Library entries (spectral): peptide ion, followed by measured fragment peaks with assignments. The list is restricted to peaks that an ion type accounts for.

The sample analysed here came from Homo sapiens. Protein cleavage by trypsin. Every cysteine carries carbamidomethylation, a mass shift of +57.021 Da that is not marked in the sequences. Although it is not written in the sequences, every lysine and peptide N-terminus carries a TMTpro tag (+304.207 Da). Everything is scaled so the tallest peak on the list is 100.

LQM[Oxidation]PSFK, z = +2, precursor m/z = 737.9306
305.215  47 whole tag
390.303  50 a1
418.299  100 b1
518.362  17 a2
546.357  62 b2
598.389  21 y2
629.393  27 b3-CH4SO
685.419  9 y3
693.392  13 b3
782.473  72 y4
813.481  6 b5-CH4SO
865.510  28 y5-CH4SO
960.549  5 b6-CH4SO
993.567  10 y6-CH4SO
ID confidence: 0.98

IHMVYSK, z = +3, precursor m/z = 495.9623
104.053  28 M immonium
110.072  80 H immonium
136.076  12 Y immonium
203.121  6 int MV-CO
231.116  1 int MV
269.106  2 int HM
305.214  15 whole tag
390.303  18 a1
418.299  78 b1
451.320  15 y1
520.341  1 y2-H2O
527.362  22 a2
538.352  27 y2
555.357  100 b2
658.402  3 a3
686.398  11 b3
701.414  12 y3
757.471  3 a4
785.467  1 b4
800.484  3 y4
ID confidence: 0.99

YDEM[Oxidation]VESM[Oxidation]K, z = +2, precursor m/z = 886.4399
305.214  60 whole tag
440.283  51 a1
451.320  59 y1
468.278  57 b1
534.357  37 y2-CH4SO
555.310  10 a2
583.305  100 b2
598.355  9 y2
621.389  66 y3-CH4SO
684.352  25 a3
685.389  19 y3
712.347  64 b3
750.432  36 y4-CH4SO
795.385  44 b4-CH4SO
849.500  20 y5-CH4SO
859.383  21 b4
894.452  40 b5-CH4SO
930.455  11 a5
958.451  17 b5
996.538  7 y6-CH4SO
1023.495  47 b6-CH4SO
1087.494  13 b6
1110.528  21 b7-CH4SO
1125.581  8 y7-CH4SO
1174.528  7 b7
1240.605  6 y8-CH4SO
ID confidence: 0.99

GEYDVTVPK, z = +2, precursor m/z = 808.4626
136.075  1 Y immonium
279.098  1 int YD
305.214  11 whole tag
362.236  7 b1
408.139  1 int EYD
451.320  14 y1
463.283  5 a2
491.278  15 b2
548.372  100 y2
626.346  3 a3
647.441  7 y3
654.341  7 b3
748.489  5 y4
769.368  50 b4
840.441  4 a5
847.556  2 y5
868.437  21 b5
941.488  3 a6
951.474  19 b6-H2O
969.484  26 b6
1040.558  4 a7
1050.542  12 b7-H2O
1068.553  10 b7
ID confidence: 0.99

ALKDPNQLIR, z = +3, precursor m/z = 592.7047
101.071  2 Q immonium
112.087  1 R-NH3 immonium
158.092  2 y1-NH3
175.119  19 y1
212.103  4 int PN
243.109  2 int NQ
271.177  2 y2-NH3
288.203  1 y2
305.215  6 whole tag
340.161  10 int PNQ
348.256  2 a1
376.252  8 b1
401.287  2 y3
453.245  8 int PNQL
489.336  3 b2
529.344  2 y4
566.331  2 int PNQLI
626.362  2 y5-NH3
723.414  5 y6-NH3
740.441  100 y6
855.472  2 y7
921.636  3 b3
1036.665  24 b4
1247.762  5 b6
1375.821  3 b7
ID confidence: 0.99

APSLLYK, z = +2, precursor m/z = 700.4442
136.076  4 Y immonium
167.081  6 int PS-H2O
185.092  9 int PS
280.165  9 int PSL-H2O
298.176  20 int PSL
305.214  35 whole tag
348.257  53 a1
376.252  100 b1
411.261  7 int PSLL
451.320  34 y1
560.336  13 b3
614.383  38 y2
645.427  10 a4
655.407  4 b4-H2O
673.420  24 b4
727.467  17 y3
758.507  4 a5
786.504  17 b5
840.549  6 y4
921.570  1 a6
927.581  3 y5
949.565  5 b6
1006.622  1 y6-H2O
1024.635  29 y6
ID confidence: 0.99